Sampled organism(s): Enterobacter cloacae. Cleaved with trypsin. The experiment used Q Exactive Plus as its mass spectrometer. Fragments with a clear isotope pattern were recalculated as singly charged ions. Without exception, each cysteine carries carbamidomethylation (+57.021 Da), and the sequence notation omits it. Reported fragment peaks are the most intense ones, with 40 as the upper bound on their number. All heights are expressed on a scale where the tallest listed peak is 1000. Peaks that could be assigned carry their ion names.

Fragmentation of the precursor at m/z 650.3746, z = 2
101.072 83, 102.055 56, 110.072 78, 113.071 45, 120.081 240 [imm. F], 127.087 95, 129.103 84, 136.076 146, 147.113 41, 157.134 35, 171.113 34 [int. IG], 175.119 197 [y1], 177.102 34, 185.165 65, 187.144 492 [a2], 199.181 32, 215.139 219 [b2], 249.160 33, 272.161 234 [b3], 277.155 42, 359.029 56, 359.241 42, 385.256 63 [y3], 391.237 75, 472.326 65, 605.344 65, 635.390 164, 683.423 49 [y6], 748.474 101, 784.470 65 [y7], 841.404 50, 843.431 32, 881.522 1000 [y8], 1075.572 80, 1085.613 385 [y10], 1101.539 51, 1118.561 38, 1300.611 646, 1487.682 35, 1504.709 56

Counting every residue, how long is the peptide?
The peptide has 12 residues.

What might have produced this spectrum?
TIGFPTANIPLR
Confidence: 0.99